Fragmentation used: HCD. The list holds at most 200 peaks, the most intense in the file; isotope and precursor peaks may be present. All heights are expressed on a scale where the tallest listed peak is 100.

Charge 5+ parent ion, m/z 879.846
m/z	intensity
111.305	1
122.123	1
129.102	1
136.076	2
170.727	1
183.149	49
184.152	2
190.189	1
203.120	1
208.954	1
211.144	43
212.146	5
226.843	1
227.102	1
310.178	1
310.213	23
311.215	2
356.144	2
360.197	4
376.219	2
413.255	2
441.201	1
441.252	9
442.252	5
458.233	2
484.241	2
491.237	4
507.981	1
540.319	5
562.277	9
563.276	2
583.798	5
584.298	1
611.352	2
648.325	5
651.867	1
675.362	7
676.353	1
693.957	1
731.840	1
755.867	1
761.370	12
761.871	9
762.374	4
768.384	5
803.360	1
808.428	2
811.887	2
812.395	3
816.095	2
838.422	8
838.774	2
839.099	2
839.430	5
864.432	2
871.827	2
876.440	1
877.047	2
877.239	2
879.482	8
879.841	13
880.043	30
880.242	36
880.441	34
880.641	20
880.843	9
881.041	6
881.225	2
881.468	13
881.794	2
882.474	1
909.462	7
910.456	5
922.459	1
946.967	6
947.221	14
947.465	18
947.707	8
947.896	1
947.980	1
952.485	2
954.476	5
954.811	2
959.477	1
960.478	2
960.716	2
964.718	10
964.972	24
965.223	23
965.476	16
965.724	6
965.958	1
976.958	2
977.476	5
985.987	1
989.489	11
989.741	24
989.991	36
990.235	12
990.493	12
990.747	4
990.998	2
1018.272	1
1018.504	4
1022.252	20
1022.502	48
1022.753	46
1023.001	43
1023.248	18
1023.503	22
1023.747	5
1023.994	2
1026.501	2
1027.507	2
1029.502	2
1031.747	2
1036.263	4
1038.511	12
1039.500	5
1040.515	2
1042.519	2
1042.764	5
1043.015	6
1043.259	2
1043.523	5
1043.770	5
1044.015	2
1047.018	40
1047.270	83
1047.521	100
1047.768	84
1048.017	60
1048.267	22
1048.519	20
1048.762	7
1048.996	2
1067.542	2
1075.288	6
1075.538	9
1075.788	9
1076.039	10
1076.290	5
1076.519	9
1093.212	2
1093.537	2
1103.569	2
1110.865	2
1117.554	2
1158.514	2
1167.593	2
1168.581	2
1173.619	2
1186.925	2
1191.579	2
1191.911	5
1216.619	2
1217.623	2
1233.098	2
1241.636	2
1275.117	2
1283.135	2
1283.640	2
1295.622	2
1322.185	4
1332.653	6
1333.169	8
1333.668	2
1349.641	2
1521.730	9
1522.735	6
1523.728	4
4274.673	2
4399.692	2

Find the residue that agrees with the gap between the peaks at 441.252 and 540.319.
The separation is 99.067, consistent with valine (V) at residue mass 99.068.

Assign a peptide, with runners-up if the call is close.
PIVMVAGRPFSYSEVSQRPELVAQMTPEEKEAYIAMGQR
Conf.: 0.98
Competing matches: -

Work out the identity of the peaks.
Y immonium 136.076, a2 183.149, a2 M+1 184.152, b2 211.144, b2 M+1 212.146, b3 310.213, b3 M+1 311.215, internal PEE 356.144, y3 360.197, a4 413.255, b4 441.252, b4 M+1 442.252, internal PEEK 484.241, y4 491.237, b5 540.319, y5 562.277, y5 M+1 563.276, y10++ 583.798, y10++ M+1 584.298, b6 611.352, y11++ 648.325, y6 675.362, y13++ 761.370, y13++ M+1 761.871, y13++ M+2 762.374, b15-H2O++ 808.428, y14++ 811.887, y14++ M+1 812.395, y7 838.422, b23+++ 838.774, y7 M+1 839.430, prec-NH3^5 876.440, prec^5 879.841, prec^5 M+1 880.043, prec^5 M+2 880.242, prec^5 M+3 880.441, b24+++ 881.468, y8 909.462, y25+++ 954.476, y25+++ M+1 954.811, y17++ 976.958, y18++ 1026.501, y9 1038.511, b19-H2O++ 1042.519, b19-NH3++ 1043.015, b19-NH3++ M+1 1043.523, b19-NH3++ M+2 1044.015, y11 1295.622, y13 1521.730, y13 M+1 1522.735, y13 M+2 1523.728

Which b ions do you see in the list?
b2, b3, b4, b5, b6, b23 and b24.

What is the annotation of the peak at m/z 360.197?
The ion observed at m/z 360.197 is y3. It represents the last 3 residues (GQR), charge 1+.

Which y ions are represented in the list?
y3, y4, y5, y6, y7, y8, y9, y10, y11, y13, y14, y17, y18 and y25.